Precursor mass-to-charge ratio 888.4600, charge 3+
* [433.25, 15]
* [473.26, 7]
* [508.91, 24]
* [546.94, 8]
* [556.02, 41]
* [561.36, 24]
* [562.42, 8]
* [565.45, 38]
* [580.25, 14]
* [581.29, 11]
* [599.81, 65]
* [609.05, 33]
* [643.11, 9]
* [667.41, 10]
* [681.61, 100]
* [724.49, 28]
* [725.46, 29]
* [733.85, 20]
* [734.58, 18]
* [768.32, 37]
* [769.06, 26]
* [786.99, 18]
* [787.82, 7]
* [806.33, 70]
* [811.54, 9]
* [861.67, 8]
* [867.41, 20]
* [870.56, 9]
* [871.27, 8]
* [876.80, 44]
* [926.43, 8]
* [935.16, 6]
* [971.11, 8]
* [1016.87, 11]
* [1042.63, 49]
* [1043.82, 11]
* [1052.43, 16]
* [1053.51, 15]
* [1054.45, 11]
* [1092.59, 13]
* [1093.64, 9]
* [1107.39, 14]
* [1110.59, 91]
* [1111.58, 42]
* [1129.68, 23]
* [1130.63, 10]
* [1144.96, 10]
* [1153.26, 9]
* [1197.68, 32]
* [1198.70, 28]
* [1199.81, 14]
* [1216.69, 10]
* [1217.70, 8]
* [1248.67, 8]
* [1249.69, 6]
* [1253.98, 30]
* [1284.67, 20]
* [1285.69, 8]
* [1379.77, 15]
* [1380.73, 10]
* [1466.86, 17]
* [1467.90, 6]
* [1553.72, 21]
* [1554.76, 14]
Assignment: (+229.16)-INPIYDALSYSSPSDSYQGK(+229.16)
Confidence: 99%
Competing matches: n/a
Mods: a TMT 6/10/11-plex tag on the N-terminus and a TMT 6/10/11-plex tag on K20 | Molecular formula: C114[13C]8H185N25[15N]2O39 | Monoisotopic mass: 2662.3532 Da | Bond coverage: 13 of 19 | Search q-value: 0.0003 | Protein match: Nectin-2 (NECTIN2, Q92692) | Organism: Homo sapiens | Measured neutral mass: 2662.358 Da
What each peak is: 433.25 is y2 | 561.36 is y3 | 724.49 is y4 | 811.54 is y5 | 926.43 is y6 | 1110.59 is y8 | 556.02 is y8²⁺ | 1197.68 is y9 | 1284.67 is y10 | 643.11 is y10²⁺ | 667.41 is b4 | 473.26 is b6²⁺ | 1129.68 is b8 | 565.45 is b8²⁺ | 1216.69 is b9 | 609.05 is b9²⁺ | 1379.77 is b10 | 1466.86 is b11 | 733.85 is b11²⁺ | 1553.72 is b12 | 1052.43 is b17²⁺ | 1144.96 is b19²⁺ | 1092.59 is y8-H2O | 681.61 is b10-H2O²⁺ | 768.32 is y12²⁺ or b12-H2O²⁺ | 562.42 is y3 M+1 | 1093.64 is y8-H2O M+1 | 1111.58 is y8 M+1 | 1130.63 is b8 M+1 | 1217.70 is b9 M+1 | 1285.69 is y10 M+1 | 1380.73 is b10 M+1 | 1467.90 is b11 M+1 | 1554.76 is b12 M+1

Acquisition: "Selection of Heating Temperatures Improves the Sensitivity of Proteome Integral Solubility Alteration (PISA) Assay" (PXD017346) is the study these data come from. Derived from Homo sapiens. Sample details: material: cell line lysate. The digesting enzyme was trypsin. The instrument in this experiment was Orbitrap Fusion; ions were fragmented by CID. Fragment masses are of low resolution, good to about 0.5 m/z.